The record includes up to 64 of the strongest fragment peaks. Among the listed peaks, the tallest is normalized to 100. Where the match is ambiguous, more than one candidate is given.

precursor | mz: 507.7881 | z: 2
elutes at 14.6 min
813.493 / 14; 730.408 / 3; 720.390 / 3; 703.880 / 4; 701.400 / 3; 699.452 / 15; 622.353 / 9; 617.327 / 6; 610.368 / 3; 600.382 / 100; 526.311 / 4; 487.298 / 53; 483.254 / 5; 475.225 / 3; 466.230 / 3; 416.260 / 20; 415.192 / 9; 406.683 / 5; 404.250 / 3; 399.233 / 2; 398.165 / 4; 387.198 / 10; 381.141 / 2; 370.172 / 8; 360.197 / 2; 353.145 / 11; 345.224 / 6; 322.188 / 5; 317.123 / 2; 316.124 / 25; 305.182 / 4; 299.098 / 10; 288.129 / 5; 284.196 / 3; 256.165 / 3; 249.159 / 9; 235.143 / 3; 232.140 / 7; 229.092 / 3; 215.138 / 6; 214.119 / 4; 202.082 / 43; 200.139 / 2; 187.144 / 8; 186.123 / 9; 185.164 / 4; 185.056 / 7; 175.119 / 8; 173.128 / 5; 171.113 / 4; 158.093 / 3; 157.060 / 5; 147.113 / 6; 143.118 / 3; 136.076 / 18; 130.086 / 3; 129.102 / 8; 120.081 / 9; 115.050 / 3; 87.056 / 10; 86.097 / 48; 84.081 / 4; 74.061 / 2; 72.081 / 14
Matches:
1) SNNVLAALGR 0.99
Theoretical neutral mass: 1013.5618 Da; Backbone bonds with an ion: 8 of 9; Order not fixed by the main ion series: S1-N2
Assignments:
175.119  y1
232.140  y2
345.224  y3
416.260  y4
487.298  y5
600.382  y6
699.452  y7
813.493  y8
202.082  b2
316.124  b3
415.192  b4
158.093  y1-17
399.233  y4-17
185.056  b2-17
299.098  b3-17
398.165  b4-17
288.129  a3
387.198  a4
143.118  LG-28 internal
171.113  LG internal
186.123  NV-28 internal
214.119  NV internal
229.092  NN internal
256.165  LAA internal
284.196  VLA internal
72.081  immonium V
86.097  immonium L/I
87.056  immonium N

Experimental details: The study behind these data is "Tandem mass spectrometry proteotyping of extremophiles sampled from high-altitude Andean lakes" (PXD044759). Proteolytic enzyme: trypsin. Instrument for these spectra: Q Exactive HF.